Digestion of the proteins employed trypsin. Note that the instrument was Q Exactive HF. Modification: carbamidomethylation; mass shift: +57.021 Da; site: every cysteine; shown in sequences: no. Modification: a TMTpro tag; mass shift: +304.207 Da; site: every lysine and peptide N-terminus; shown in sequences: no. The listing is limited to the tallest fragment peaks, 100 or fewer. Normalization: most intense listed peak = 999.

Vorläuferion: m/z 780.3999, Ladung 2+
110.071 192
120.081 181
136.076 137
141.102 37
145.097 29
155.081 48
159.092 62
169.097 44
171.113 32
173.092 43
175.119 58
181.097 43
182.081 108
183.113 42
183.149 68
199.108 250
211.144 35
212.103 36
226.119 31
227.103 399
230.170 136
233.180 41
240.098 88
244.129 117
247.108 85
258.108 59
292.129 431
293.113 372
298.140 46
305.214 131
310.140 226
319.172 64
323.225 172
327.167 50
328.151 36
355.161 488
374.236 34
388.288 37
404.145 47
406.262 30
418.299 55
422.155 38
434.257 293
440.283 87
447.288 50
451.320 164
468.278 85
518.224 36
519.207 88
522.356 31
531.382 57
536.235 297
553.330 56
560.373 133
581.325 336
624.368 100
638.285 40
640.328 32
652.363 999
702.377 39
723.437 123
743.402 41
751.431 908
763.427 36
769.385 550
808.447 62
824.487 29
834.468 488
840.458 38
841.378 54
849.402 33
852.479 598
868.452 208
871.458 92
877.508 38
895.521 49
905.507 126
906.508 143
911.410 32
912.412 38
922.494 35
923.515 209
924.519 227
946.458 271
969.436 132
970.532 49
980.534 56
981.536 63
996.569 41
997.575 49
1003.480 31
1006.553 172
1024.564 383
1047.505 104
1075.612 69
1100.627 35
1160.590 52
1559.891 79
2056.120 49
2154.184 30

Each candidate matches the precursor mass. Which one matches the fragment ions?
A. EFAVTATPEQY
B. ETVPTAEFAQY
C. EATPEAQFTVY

Choice A (EFAVTATPEQY).

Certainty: 99%
Peak assignments:
y1: 182.081
y2: 310.140
y4: 536.235
b1: 434.257
b2: 581.325
b3: 652.363
b4: 751.431
b5: 852.479
b6: 923.515
b7: 1024.564
y2-H2O: 292.129
y2-NH3: 293.113
y3-NH3: 422.155
y4-H2O: 518.224
y4-NH3: 519.207
b5-H2O: 834.468
b6-H2O: 905.507
b7-H2O: 1006.553
a1: 406.262
a2: 553.330
a3: 624.368
a4: 723.437
a5: 824.487
a6: 895.521
a7: 996.569
int(TA-CO): 145.097
int(TA-H2O): 155.081
int(AV): 171.113
int(TA): 173.092
int(TP-H2O): 181.097
int(TP): 199.108
int(PE): 227.103
int(EQ-H2O): 240.098
int(EQ): 258.108
int(TPE): 328.151
int(PEQ): 355.161
imm(F): 120.081
imm(Y): 136.076
tag ion: 305.214
b6-H2O 13C: 906.508
b6 13C: 924.519
a7 13C: 997.575